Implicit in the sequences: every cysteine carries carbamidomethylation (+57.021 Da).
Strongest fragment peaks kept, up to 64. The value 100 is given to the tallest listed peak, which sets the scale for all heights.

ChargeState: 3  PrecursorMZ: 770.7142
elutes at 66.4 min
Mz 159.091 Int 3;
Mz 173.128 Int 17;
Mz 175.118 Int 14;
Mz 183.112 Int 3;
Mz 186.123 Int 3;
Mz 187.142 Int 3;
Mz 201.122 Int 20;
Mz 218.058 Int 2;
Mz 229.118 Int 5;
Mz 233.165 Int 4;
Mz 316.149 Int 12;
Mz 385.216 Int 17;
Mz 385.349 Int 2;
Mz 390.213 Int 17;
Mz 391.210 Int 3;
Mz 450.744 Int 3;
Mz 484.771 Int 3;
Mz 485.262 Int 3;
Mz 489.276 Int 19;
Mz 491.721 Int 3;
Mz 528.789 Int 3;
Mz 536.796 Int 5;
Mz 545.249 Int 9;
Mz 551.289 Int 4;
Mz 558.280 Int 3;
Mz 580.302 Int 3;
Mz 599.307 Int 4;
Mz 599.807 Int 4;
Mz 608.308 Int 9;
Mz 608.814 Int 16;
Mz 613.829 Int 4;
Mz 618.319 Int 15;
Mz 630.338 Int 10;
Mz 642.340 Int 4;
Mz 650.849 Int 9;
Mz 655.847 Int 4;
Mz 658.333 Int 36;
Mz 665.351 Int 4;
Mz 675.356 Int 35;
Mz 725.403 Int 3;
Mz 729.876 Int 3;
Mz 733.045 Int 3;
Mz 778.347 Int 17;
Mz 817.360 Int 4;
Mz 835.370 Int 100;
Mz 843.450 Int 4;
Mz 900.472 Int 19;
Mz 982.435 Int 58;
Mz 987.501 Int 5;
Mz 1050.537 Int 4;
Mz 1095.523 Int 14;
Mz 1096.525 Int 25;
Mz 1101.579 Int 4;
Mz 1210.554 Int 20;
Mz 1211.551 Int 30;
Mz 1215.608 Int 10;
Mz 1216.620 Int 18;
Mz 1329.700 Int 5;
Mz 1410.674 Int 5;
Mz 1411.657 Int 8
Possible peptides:
1) RLDCLK(+114.04)SLDLFGCEVTNR	firm, 99%
PTMs: a diglycine remnant of ubiquitin on K6; Elemental formula: C96H160N30O32S2; Calculated mass: 2309.1256 Da; Protein: Acidic leucine-rich nuclear phosphoprotein 32 family member B (Anp32b, Q9EST5); Position in protein: 111-128; Protein's organism: Mus musculus; Precursor neutral mass: 2309.121 Da; Order not fixed by the main ion series: R1-D3, T16-N17
Annotation:
Mz 159.091 Int 3 unassigned;
Mz 173.128 Int 17 SL-28 internal;
Mz 175.118 Int 14 y1;
Mz 183.112 Int 3 SL-18 internal;
Mz 186.123 Int 3 unassigned;
Mz 187.142 Int 3 unassigned;
Mz 201.122 Int 20 SL internal;
Mz 218.058 Int 2 GC internal;
Mz 229.118 Int 5 LD internal;
Mz 233.165 Int 4 unassigned;
Mz 316.149 Int 12 SLD internal;
Mz 385.216 Int 17 b3;
Mz 385.349 Int 2 unassigned;
Mz 390.213 Int 17 y3;
Mz 391.210 Int 3 unassigned;
Mz 450.744 Int 3 b6(2+);
Mz 484.771 Int 3 unassigned;
Mz 485.262 Int 3 unassigned;
Mz 489.276 Int 19 y4;
Mz 491.721 Int 3 y8(2+);
Mz 528.789 Int 3 unassigned;
Mz 536.796 Int 5 unassigned;
Mz 545.249 Int 9 b4;
Mz 551.289 Int 4 unassigned;
Mz 558.280 Int 3 unassigned;
Mz 580.302 Int 3 unassigned;
Mz 599.307 Int 4 b9-18(2+);
Mz 599.807 Int 4 b9-17(2+);
Mz 608.308 Int 9 b9(2+);
Mz 608.814 Int 16 unassigned;
Mz 613.829 Int 4 unassigned;
Mz 618.319 Int 15 y5;
Mz 630.338 Int 10 a5;
Mz 642.340 Int 4 unassigned;
Mz 650.849 Int 9 unassigned;
Mz 655.847 Int 4 b10-18(2+);
Mz 658.333 Int 36 b5;
Mz 665.351 Int 4 unassigned;
Mz 675.356 Int 35 unassigned;
Mz 725.403 Int 3 unassigned;
Mz 729.876 Int 3 b11-17(2+);
Mz 733.045 Int 3 unassigned;
Mz 778.347 Int 17 y6;
Mz 817.360 Int 4 y7-18;
Mz 835.370 Int 100 y7;
Mz 843.450 Int 4 unassigned;
Mz 900.472 Int 19 b6;
Mz 982.435 Int 58 y8;
Mz 987.501 Int 5 b7;
Mz 1050.537 Int 4 unassigned;
Mz 1095.523 Int 14 y9;
Mz 1096.525 Int 25 unassigned;
Mz 1101.579 Int 4 unassigned;
Mz 1210.554 Int 20 y10;
Mz 1211.551 Int 30 y10 13C;
Mz 1215.608 Int 10 b9;
Mz 1216.620 Int 18 unassigned;
Mz 1329.700 Int 5 unassigned;
Mz 1410.674 Int 5 y12;
Mz 1411.657 Int 8 unassigned

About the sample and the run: Source organism: Mus musculus. The sample: material: macrophages; treatment: interleukin-4; extract: K-ε-GG ubiquitin remnant peptide enrichment. The protein sample was treated with trypsin for digestion. Acquisition: HCD on Q Exactive.